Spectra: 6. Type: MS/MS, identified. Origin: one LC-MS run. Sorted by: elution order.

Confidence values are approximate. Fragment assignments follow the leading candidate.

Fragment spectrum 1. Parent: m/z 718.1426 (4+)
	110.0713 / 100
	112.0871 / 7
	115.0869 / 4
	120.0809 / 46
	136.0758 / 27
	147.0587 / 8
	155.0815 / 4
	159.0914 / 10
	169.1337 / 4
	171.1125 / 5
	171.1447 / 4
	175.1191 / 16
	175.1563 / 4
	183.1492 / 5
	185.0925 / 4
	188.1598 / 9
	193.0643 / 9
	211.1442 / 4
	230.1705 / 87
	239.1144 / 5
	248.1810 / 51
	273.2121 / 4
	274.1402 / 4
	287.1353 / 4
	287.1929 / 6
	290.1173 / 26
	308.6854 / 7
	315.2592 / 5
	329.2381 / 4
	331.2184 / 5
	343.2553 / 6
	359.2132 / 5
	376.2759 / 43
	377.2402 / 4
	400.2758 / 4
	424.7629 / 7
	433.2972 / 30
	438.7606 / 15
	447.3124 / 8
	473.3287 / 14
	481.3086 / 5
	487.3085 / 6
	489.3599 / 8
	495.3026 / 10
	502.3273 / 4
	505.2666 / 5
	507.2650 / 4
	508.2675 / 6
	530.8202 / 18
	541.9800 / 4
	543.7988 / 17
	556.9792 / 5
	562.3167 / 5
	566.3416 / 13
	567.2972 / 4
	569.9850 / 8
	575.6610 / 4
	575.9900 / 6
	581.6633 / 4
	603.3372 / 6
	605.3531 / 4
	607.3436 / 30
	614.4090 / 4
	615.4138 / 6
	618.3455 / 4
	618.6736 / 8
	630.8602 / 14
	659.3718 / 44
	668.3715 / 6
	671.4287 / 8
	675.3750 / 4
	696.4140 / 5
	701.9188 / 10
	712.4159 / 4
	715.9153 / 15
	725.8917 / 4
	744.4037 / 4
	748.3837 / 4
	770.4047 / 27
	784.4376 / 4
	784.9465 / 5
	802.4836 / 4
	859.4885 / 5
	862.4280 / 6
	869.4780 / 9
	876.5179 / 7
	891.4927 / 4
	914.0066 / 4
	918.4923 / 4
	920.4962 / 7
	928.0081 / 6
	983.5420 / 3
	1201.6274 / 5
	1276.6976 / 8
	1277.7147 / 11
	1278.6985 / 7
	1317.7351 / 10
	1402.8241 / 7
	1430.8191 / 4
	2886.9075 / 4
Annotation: 376.2759: y1 | 433.2972: y2 | 607.3436: y3 | 770.4047: y4 | 869.4780: y5 | 1201.6274: y8 | 308.6854: b3++ | 876.5179: b5 | 438.7606: b5++ | 495.3026: b6++ | 530.8202: b7++ | 566.3416: b8++ | 630.8602: b9++ | 1317.7351: b10 | 659.3718: b10++ | 1430.8191: b11 | 715.9153: b11++ | 784.4376: b12++ | 556.9792: b13+++ | 575.9900: b14+++ | 618.6736: b15+++ | 712.4159: b4-NH3 | 859.4885: b5-NH3 | 918.4923: b15-H2O++ | 1402.8241: a11 | 171.1125: GI internal | 239.1144: HT internal | 287.1353: TGQ internal | 110.0713: imm(H) | 112.0871: imm(R-NH3) | 120.0809: imm(F) | 136.0758: imm(Y) | 230.1705: intact tag | 784.9465: b12++ M+1
Candidates:
1. [+229.1629]-RTELFIAAEGIHTGQFVYC[+71.0371]GK[+229.1629]: good, 90%
From protein: Large ribosomal subunit protein uL2 (RPL8, P62917)

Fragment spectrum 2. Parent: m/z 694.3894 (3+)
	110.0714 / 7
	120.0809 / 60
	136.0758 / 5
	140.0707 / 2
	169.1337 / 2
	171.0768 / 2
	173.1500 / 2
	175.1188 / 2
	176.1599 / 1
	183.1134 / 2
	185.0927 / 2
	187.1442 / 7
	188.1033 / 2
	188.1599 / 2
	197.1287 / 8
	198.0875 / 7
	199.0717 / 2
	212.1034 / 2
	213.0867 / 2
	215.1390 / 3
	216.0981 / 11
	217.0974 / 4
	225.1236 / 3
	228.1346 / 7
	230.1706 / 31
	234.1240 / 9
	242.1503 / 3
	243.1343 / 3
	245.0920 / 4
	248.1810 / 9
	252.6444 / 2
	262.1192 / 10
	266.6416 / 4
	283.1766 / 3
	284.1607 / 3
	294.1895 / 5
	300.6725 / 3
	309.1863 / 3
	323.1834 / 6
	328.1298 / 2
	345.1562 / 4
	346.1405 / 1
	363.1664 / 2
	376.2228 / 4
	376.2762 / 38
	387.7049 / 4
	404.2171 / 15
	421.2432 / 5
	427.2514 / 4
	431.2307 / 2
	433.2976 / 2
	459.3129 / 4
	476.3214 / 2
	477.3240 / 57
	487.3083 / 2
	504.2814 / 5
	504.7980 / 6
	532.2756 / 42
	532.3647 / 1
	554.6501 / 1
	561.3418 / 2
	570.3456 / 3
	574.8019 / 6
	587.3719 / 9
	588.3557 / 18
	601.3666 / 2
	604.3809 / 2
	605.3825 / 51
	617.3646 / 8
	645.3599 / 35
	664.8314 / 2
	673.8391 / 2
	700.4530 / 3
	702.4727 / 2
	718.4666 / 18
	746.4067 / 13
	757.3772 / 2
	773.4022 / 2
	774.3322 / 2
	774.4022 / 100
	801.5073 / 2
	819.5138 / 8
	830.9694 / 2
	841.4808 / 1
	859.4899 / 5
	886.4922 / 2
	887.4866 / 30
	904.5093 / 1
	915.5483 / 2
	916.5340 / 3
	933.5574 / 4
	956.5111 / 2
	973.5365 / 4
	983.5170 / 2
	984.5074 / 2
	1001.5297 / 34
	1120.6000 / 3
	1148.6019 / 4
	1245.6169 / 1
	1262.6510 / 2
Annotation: 376.2762: y1 | 477.3240: y2 | 605.3825: y3 | 718.4666: y4 | 819.5138: y5 | 933.5574: y6 | 404.2171: b1 | 532.2756: b2 | 645.3599: b3 | 774.4022: b4 | 887.4866: b5 | 1001.5297: b6 | 1148.6019: b7 | 1262.6510: b8 | 459.3129: y2-H2O | 587.3719: y3-H2O | 588.3557: y3-NH3 | 294.1895: y3-H2O++ | 700.4530: y4-H2O | 801.5073: y5-H2O | 915.5483: y6-H2O | 916.5340: y6-NH3 | 757.3772: b4-NH3 | 983.5170: b6-H2O | 984.5074: b6-NH3 | 1245.6169: b8-NH3 | 376.2228: a1 | 504.2814: a2 | 617.3646: a3 | 746.4067: a4 | 859.4899: a5 | 973.5365: a6 | 1120.6000: a7 | 187.1442: TL-CO internal | 188.1033: NT-CO internal | 197.1287: TL-H2O internal | 198.0875: NT-H2O internal | 215.1390: TL internal | 216.0981: NT internal | 225.1236: LE-H2O internal | 228.1346: IN internal | 234.1240: NF-CO internal | 242.1503: QL internal | 243.1343: LE internal | 262.1192: NF internal | 345.1562: FNT-H2O internal | 363.1664: FNT internal | 120.0809: imm(F) | 230.1706: intact tag
Candidates:
1. [+229.1629]-C[+71.0371]QLEINFNTLQTK[+229.1629]: good, 90%

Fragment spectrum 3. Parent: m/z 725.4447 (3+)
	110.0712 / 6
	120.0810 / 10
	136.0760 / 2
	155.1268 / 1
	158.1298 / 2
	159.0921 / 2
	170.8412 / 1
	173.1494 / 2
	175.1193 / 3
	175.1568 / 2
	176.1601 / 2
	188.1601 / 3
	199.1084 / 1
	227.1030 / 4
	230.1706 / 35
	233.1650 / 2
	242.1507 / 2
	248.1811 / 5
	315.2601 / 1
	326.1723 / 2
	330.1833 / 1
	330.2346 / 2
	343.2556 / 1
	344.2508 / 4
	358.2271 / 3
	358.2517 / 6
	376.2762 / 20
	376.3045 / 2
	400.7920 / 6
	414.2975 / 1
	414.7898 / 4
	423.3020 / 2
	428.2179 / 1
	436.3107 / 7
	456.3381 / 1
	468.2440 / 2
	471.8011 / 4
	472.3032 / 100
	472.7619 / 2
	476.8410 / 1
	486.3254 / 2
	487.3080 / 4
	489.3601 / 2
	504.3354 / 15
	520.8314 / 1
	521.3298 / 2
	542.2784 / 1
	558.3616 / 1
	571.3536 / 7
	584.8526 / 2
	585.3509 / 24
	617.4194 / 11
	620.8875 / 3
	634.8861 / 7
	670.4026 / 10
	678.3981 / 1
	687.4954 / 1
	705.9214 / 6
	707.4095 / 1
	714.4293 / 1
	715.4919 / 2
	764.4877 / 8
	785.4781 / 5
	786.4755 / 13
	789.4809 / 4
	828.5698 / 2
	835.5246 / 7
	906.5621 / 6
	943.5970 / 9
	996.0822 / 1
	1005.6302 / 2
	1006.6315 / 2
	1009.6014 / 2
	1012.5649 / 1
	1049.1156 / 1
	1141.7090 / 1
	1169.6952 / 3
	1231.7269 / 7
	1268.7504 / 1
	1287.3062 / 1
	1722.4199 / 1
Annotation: 376.2762: y1 | 504.3354: y2 | 617.4194: y3 | 764.4877: y4 | 835.5246: y5 | 906.5621: y6 | 1005.6302: y7 | 1231.7269: y9 | 358.2271: b1 | 715.4919: b2 | 358.2517: b2++ | 828.5698: b3 | 414.7898: b3++ | 943.5970: b4 | 472.3032: b4++ | 520.8314: b5++ | 1169.6952: b6 | 585.3509: b6++ | 634.8861: b7++ | 670.4026: b8++ | 705.9214: b9++ | 486.3254: y2-H2O | 487.3080: y2-NH3 | 330.2346: a1 | 687.4954: a2 | 199.1084: PE-CO internal | 227.1030: PE internal | 242.1507: LQ internal | 326.1723: IDP internal | 468.2440: PEVAA internal | 120.0810: imm(F) | 230.1706: intact tag | 1006.6315: y7 M+1
Candidates:
1. (tmt)-QK(tmt)IDPEVAAFLQK(tmt): firm, 99%
Error: +2.0 ppm | From protein: Phosphomannomutase 1 (PMM1, Q92871)

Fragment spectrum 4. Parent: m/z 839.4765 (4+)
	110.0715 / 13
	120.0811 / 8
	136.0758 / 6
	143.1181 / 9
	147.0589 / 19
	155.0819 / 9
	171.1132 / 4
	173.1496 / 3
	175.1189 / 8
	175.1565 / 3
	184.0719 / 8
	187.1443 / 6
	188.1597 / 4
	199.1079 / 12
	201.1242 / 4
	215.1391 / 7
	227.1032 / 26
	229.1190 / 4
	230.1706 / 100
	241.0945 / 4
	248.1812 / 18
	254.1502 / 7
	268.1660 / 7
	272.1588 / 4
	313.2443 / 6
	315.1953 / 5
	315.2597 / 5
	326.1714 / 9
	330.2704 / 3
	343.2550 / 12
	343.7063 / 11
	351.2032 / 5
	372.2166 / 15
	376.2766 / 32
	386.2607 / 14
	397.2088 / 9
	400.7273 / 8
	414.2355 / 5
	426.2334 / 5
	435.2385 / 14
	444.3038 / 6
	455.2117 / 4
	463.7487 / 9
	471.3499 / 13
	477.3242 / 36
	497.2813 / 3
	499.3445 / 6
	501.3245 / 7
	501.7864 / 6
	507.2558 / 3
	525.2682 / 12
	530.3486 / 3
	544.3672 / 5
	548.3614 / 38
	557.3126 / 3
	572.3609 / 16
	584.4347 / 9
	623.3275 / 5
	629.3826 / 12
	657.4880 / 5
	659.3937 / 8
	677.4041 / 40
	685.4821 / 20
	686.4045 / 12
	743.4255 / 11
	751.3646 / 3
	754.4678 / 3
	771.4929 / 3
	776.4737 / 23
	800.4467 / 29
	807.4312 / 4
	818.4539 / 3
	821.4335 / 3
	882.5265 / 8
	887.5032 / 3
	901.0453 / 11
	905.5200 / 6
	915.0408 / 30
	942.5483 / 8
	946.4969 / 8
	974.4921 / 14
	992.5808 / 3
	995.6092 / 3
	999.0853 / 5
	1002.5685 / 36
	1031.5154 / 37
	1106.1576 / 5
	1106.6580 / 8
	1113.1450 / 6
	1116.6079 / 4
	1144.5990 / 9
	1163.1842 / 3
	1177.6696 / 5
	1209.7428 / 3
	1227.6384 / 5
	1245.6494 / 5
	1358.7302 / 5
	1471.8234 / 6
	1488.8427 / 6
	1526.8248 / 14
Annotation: 376.2766: y1 | 477.3242: y2 | 548.3614: y3 | 677.4041: y4 | 776.4737: y5 | 905.5200: y6 | 1002.5685: y7 | 501.7864: y7++ | 1526.8248: y12 | 942.5483: y13++ | 999.0853: y14++ | 1106.1576: y16++ | 343.2550: b1 | 444.3038: b2 | 501.3245: b3 | 572.3609: b4 | 629.3826: b5 | 686.4045: b6 | 743.4255: b7 | 800.4467: b8 | 974.4921: b9 | 1031.5154: b10 | 1144.5990: b11 | 1245.6494: b12 | 1358.7302: b13 | 1471.8234: b14 | 915.0408: b15++ | 1113.1450: b19++ | 530.3486: y3-H2O | 659.3937: y4-H2O | 887.5032: y6-H2O | 1227.6384: b12-H2O | 315.2597: a1 | 544.3672: a4 | 946.4969: a9 | 1116.6079: a11 | 143.1181: GI-CO internal | 155.0819: PG internal | 171.1132: GI internal | 187.1443: IT-CO internal | 199.1079: PE-CO internal | 201.1242: EV-CO internal | 215.1391: IT internal | 227.1032: PE internal | 229.1190: EV internal | 254.1502: GIT-H2O internal | 268.1660: PGL internal | 272.1588: GIT internal | 326.1714: PEV internal | 397.2088: PGLE internal | 455.2117: PEVE internal | 471.3499: LK[+229.1629] internal | 525.2682: PGLEQ internal | 584.4347: LLK[+229.1629] internal | 685.4821: TLLK[+229.1629] internal | 230.1706: intact tag | 1106.6580: y16++ M+1
Candidates:
1. [+229.1629]-LTGAGGGGC[+71.0371]GITLLK[+229.1629]PGLEQPEVEATK[+229.1629]: good, 90%
From protein: Mevalonate kinase (MVK, Q03426)

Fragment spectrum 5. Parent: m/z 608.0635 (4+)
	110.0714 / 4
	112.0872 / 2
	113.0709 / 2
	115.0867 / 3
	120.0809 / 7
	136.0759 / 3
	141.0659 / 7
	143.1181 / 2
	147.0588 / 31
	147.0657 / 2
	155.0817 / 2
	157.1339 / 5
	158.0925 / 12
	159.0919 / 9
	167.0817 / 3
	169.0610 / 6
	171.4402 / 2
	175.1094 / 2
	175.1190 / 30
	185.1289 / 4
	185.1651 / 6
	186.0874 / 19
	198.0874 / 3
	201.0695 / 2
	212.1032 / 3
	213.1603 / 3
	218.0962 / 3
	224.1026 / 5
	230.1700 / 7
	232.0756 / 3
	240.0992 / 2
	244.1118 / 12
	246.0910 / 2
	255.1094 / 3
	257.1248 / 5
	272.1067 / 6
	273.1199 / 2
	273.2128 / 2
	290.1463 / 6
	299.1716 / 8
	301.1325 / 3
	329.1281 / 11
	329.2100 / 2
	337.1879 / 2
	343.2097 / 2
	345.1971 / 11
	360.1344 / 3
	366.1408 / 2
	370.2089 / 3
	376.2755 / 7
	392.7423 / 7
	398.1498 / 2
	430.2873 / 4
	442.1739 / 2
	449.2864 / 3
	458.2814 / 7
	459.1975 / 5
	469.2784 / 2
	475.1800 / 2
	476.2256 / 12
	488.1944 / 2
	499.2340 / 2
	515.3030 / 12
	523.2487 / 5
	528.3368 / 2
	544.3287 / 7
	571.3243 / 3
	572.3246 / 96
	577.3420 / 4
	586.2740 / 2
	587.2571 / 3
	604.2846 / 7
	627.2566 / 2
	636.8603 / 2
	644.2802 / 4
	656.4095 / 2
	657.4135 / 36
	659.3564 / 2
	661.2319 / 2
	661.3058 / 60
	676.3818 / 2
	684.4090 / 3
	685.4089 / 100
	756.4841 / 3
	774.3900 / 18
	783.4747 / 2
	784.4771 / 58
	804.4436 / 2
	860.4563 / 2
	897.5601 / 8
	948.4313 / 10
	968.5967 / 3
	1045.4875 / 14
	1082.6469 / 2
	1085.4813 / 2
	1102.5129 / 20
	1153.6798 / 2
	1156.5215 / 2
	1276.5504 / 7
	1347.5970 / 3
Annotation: 175.1190: y1 | 290.1463: y2 | 476.2256: y3 | 604.2846: y4 | 661.3058: y5 | 774.3900: y6 | 948.4313: y7 | 1045.4875: y8 | 523.2487: y8++ | 1102.5129: y9 | 1276.5504: y10 | 1347.5970: y11 | 345.1971: b1 | 458.2814: b2 | 515.3030: b3 | 572.3246: b4 | 685.4089: b5 | 784.4771: b6 | 897.5601: b7 | 968.5967: b8 | 1082.6469: b9 | 1153.6798: b10 | 158.0925: y1-NH3 | 273.1199: y2-NH3 | 459.1975: y3-NH3 | 586.2740: y4-H2O | 587.2571: y4-NH3 | 644.2802: y5-NH3 | 1085.4813: y9-NH3 | 430.2873: a2 | 544.3287: a4 | 657.4135: a5 | 756.4841: a6 | 155.0817: GP internal | 157.1339: LA-CO internal | 185.1289: LA internal | 185.1651: IV-CO internal | 186.0874: AN internal | 213.1603: IV internal | 218.0962: AC[+71.0371]-CO internal | 232.0756: C[+71.0371]G internal | 244.1118: PC[+71.0371]-CO internal | 246.0910: AC[+71.0371] internal | 257.1248: ANA internal | 272.1067: PC[+71.0371] internal | 299.1716: LAN internal | 329.1281: C[+71.0371]GP internal | 360.1344: NAC[+71.0371] internal | 370.2089: LANA internal | 112.0872: imm(R-NH3) | 159.0919: imm(W) | 230.1700: intact tag
Candidates:
1. [+229.1629]-DLGGIVLANAC[+71.0371]GPC[+71.0371]IGQWDR: good, 90%
From protein: Aconitate hydratase, mitochondrial (ACO2, Q99798)

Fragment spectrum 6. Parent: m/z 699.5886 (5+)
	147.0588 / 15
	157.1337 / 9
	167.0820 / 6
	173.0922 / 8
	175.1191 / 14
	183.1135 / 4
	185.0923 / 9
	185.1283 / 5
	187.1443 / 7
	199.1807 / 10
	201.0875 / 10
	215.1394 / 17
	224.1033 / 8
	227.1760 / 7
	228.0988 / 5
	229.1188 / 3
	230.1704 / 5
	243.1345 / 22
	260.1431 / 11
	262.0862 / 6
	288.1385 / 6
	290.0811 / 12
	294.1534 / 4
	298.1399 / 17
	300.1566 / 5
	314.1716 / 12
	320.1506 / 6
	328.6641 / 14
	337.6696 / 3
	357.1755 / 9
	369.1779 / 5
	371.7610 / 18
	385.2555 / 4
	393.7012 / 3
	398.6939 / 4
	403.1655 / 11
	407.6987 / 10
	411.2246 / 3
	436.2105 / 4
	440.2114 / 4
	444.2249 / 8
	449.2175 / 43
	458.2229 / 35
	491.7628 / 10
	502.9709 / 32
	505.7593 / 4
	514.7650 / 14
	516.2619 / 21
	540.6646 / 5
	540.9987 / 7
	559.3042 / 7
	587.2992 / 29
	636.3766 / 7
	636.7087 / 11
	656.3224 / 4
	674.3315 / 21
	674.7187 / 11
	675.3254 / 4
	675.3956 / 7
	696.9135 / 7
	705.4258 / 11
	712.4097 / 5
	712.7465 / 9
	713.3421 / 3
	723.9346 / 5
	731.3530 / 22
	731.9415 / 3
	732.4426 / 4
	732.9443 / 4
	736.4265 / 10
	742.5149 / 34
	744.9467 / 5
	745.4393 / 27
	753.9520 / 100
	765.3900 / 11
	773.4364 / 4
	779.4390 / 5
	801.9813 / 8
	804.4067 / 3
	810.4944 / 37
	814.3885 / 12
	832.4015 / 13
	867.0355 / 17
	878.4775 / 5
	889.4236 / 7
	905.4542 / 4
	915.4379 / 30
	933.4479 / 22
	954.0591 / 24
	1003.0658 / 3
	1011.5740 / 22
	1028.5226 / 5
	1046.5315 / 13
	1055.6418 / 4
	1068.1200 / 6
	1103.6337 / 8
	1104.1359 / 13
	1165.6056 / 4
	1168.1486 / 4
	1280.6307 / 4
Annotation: 175.1191: y1 | 385.2555: y3 | 742.5149: y4 | 371.7610: y4++ | 1055.6418: y7 | 705.4258: y10++ | 753.9520: y11++ | 502.9709: y11+++ | 810.4944: y12++ | 540.6646: y12+++ | 867.0355: y13++ | 954.0591: y14++ | 636.3766: y14+++ | 1011.5740: y15++ | 674.7187: y15+++ | 1068.1200: y16++ | 712.4097: y16+++ | 1103.6337: y17++ | 1168.1486: y18++ | 516.2619: b3 | 587.2992: b4 | 674.3315: b5 | 731.3530: b6 | 832.4015: b7 | 933.4479: b8 | 1046.5315: b9 | 696.9135: y10-NH3++ | 744.9467: y11-H2O++ | 745.4393: y11-NH3++ | 801.9813: y12-NH3++ | 1003.0658: y15-NH3++ | 656.3224: b5-H2O | 713.3421: b6-H2O | 814.3885: b7-H2O | 915.4379: b8-H2O | 1028.5226: b9-H2O | 559.3042: a4 | 804.4067: a7 | 905.4542: a8 | 157.1337: AL-CO internal | 173.0922: EA-CO internal | 185.1283: AL internal | 187.1443: TL-CO internal | 199.1807: LL-CO internal | 201.0875: EA internal | 215.1394: TL internal | 227.1760: LL internal | 229.1188: LD internal | 243.1345: LE internal | 260.1431: C[+71.0371]I-CO internal | 262.0862: DC[+71.0371]-CO internal | 288.1385: C[+71.0371]I internal | 290.0811: DC[+71.0371] internal | 300.1566: ALD internal | 314.1716: LEA internal | 403.1655: LDC[+71.0371] internal | 230.1704: intact tag | 540.9987: y12+++ M+1 | 636.7087: y14+++ M+1 | 712.7465: y16+++ M+1 | 1104.1359: y17++ M+1
Candidates:
1. [+229.1629]-DGNASGTTLLEALDC[+71.0371]ILPPTRPTDK[+229.1629]PLR: good, 90%

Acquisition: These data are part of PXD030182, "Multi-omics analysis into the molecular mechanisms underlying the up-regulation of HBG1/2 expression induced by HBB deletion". The analysed material came from Homo sapiens. Sample details: strain: HUDEP2; material: cells; mixed conditions: wild type and HBB knockout. The peptides come from proteins digested with trypsin. Spectra were recorded on LTQ Orbitrap using HCD fragmentation.